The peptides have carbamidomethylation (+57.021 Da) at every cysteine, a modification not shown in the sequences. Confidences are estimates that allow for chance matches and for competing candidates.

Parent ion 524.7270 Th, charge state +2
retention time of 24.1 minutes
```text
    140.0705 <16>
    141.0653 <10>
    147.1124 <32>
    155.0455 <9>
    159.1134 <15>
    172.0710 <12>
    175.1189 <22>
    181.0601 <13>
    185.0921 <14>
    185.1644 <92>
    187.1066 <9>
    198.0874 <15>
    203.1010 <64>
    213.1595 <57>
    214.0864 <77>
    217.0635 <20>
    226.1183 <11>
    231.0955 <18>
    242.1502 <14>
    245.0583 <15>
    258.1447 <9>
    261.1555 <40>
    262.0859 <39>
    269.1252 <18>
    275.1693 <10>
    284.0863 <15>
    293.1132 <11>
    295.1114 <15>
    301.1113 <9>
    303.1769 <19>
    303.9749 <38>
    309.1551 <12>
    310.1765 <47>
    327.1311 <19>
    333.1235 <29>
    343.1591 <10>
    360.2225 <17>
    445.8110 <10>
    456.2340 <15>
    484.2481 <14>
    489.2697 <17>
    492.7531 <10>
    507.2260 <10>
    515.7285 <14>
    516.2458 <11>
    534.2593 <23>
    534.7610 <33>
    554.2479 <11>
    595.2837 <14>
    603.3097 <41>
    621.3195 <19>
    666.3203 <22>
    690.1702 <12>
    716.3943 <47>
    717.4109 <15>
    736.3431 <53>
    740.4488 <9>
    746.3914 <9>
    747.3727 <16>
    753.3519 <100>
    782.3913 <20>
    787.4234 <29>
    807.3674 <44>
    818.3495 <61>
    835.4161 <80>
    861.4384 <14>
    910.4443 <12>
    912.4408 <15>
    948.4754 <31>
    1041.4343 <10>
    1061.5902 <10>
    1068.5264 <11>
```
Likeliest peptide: TETYEDYK
ID confidence: 0.90
Formula: C46H65N9O19
Calculated mass: 1047.4397 Da
Matched intensity: 14%
From protein: Microtubule-associated protein (MAP2, F1MEW3)
Location: 1541-1548
Order not shown by the fragments: T1-E2, T3-Y4, E5-D6
Ions assigned: 147.1124 is y_1; 310.1765 is y_2; 554.2479 is y_4; 818.3495 is y_6; 231.0955 is b_2; 203.1010 is a_2; 515.7285 is precursor-H2O(2+)
Likely co-fragmented peptide: M(+15.99)NALNEVNK [z=2] - 261.1555 is y_2; 262.0859 is b_2; 333.1235 is b_3; 360.2225 is y_3; 603.3097 is y_5; 716.3943 is y_6; 787.4234 is y_7

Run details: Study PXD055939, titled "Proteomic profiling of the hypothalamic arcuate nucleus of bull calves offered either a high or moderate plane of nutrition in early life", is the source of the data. Sample origin: Bos taurus. Recorded for this sample: material: hypothalamic arcuate nucleus. Digest: trypsin. Acquisition details: instrument Q Exactive HF, fragmentation HCD.